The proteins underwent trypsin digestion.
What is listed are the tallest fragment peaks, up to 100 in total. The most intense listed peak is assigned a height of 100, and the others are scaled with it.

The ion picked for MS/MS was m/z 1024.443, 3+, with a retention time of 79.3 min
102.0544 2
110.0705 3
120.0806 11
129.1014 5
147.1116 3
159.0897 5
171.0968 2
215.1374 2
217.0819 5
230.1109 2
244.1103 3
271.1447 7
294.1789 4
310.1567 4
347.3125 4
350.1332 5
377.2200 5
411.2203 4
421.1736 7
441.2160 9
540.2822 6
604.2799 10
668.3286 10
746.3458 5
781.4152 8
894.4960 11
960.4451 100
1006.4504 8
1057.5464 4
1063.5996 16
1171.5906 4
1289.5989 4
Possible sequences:
  TDSEYGFFDTAFENEM(ox)NYLIEQTYK: probable, 90%
Formula: C138H191N29O49S
Monoisotopic mass: 3070.3066 Da
Bond coverage: 8 of 24
Neutral mass: 3070.307 Da
Residues whose order the peaks leave open: T1-D2, S3-M16, E21-Q22, T23-Y24
Peak identities: 102.05 = E immonium, 120.08 = F immonium, 129.10 = y1-H2O, 147.11 = y1, 217.08 = b2, 350.13 = internal EYG, 411.22 = y3, 668.33 = y5, 781.42 = y6, 894.50 = y7, 1057.55 = y8, 1171.59 = y9